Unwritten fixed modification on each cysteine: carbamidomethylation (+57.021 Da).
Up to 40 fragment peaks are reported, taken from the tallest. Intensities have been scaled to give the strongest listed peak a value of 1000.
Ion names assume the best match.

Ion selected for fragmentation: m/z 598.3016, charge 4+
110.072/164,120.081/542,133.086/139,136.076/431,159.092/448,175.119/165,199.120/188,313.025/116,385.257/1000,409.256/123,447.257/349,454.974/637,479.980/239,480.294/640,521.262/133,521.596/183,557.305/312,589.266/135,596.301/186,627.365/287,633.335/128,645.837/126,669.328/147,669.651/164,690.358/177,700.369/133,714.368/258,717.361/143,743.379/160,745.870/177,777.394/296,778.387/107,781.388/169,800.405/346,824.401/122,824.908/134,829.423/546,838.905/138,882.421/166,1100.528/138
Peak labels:
385.26 → y3
480.29 → b4
829.42 → b7
120.08 → immonium F
159.09 → immonium W
136.08 → immonium Y
800.41 → y7
557.31 → y5
627.37 → b5
714.37 → b13++
199.12 → b1
596.30 → b11++
521.60 → y14+++ M+1
745.87 → y13++
781.39 → y14++
882.42 → y16++
175.12 → y1
110.07 → immonium H
743.38 → y6
717.36 → y12++
838.91 → y15++
1100.53 → y9
824.91 → b15++ M+1
521.26 → y14+++
645.84 → b12++
409.26 → b3
824.40 → b15++
Hits:
#1 (+42.01)-RPLAFSDAGPHVHYGWGDPIR	very high, 99%
Molecular formula: C110H156N32O29 | Precursor error: +2.4 ppm | Explained intensity: 73% | Cleavages seen: 16 of 20 | Source protein: Fibroblast growth factor 19 (FGF19, O95750) | Protein positions: 23-43 | Measured neutral mass: 2389.177 Da | Stretches of unproven order: P2-L3, P10-H11, G17-D18, P19-I20

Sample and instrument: The sample analysed here came from Homo sapiens. Fragmentation mode: HCD.